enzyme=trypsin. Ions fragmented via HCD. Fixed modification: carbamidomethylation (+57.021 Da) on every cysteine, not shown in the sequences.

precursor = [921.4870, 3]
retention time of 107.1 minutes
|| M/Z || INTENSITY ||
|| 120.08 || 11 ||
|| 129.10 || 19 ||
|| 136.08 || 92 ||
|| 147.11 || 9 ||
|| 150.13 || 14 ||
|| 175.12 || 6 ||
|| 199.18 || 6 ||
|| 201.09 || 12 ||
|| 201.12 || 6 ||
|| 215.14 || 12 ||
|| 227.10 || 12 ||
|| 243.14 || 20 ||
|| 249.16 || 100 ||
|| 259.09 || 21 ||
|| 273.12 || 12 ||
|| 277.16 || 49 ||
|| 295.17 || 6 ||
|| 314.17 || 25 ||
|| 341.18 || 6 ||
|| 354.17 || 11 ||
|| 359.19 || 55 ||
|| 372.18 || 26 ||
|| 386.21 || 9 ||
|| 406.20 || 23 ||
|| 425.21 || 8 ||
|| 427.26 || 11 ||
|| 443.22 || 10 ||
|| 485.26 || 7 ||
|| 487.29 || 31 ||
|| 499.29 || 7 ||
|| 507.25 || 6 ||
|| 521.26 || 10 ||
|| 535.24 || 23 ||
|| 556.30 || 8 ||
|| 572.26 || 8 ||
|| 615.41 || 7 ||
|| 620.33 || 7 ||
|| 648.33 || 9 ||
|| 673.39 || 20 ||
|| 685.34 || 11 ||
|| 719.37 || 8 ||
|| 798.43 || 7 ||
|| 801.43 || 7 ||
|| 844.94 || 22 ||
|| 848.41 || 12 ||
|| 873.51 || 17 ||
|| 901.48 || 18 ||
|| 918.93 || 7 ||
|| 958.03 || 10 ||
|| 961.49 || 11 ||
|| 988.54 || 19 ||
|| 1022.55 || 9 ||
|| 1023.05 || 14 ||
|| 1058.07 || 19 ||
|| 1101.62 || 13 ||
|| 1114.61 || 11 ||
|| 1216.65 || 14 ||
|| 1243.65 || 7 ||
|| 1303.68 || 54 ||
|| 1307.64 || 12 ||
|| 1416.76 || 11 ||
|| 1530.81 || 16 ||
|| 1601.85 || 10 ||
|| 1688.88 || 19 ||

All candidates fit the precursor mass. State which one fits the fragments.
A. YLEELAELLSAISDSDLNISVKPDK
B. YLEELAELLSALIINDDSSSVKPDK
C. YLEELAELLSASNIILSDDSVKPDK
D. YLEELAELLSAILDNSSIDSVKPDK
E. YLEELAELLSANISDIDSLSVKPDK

E, i.e. YLEELAELLSANISDIDSLSVKPDK.

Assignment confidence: 99%
Annotated peaks: 249.16 [a2]; 136.08 [imm. Y]; 359.19 [y3]; 1303.68 [y12]; 277.16 [b2]; 487.29 [y4]; 372.18 [int LEE]; 314.17 [int ELA]; 406.20 [b3]; 535.24 [b4]; 844.94 [y16^2+]; 259.09 [int EE]; 243.14 [int LE]; 673.39 [y6]; 988.54 [y9]; 1058.07 [y20^2+]; 129.10 [y1-H2O]; 1688.88 [y16]; 901.48 [y17^2+]; 873.51 [y8]; 1530.81 [y14]; 1023.05 [y19^2+ iso1]; 1216.65 [y11]; 1101.62 [y10]; 848.41 [b7]; 215.14 [int LE-CO]; 273.12 [int SAN]; 201.09 [int AE]; 427.26 [int LAEL]; 1114.61 [y21^2+]; 1416.76 [y13]; 961.49 [b8]; 354.17 [int LEE-H2O]; 958.03 [y18^2+]; 1601.85 [y15]; 443.22 [int EELA]; 147.11 [y1]; 386.21 [int LSAN]; 1022.55 [y19^2+]; 648.33 [b5]; 719.37 [b6]; 620.33 [a5]; 801.43 [y15^2+]; 1243.65 [y23^2+]; 485.26 [int LEEL]; 201.12 [int LS]; 507.25 [a4]; 341.18 [y3-H2O]